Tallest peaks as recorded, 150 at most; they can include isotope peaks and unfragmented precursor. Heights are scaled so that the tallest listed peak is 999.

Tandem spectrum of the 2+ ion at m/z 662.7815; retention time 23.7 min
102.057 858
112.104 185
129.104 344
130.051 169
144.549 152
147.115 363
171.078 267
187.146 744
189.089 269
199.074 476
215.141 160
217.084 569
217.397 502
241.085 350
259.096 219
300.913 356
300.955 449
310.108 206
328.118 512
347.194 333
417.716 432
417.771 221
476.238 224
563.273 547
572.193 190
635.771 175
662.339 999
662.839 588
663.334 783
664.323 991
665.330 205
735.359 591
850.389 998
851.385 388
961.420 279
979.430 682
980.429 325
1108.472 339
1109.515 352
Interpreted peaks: 147.12 -> y1 +K; 347.19 -> y3 +AE; 476.24 -> y4 +E; 563.27 -> y5 +S; 735.36 -> y7 +AT; 850.39 -> y8 +D; 979.43 -> y9 +E; 1108.47 -> y10 +E; 217.08 -> b2 +ES; 129.10 -> y1-H2O; 961.42 -> y9-H2O; 199.07 -> b2-H2O; 328.12 -> b3-H2O; 572.19 -> b5-H2O; 102.06 -> a1; 189.09 -> a2; 241.09 -> internal EE-H2O; 259.10 -> internal EE; 851.39 -> y8+i; 980.43 -> y9+i
Suggested sequence: ESEEDATSEAEK
Match probability: 99%
Chemical formula: C51H81N13O28 | Calculated mass: 1323.5314 Da | Precursor error: +12.9 ppm | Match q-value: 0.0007 | Organism: Leuconostoc gelidum | Precursor neutral mass: 1323.548 Da | Order taken from the database: E1-S2, A6-T7, A10-E11

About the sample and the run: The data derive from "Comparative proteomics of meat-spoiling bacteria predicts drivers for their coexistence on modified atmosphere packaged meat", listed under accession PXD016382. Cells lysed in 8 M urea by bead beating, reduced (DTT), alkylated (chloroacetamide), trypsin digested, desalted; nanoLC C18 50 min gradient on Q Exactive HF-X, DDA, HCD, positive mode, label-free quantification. The sample: material: bacterial cells; medium: meat simulation medium; time: exponential growth phase. Cleaved with trypsin. Spectra were recorded on Q Exactive HF-X using HCD fragmentation.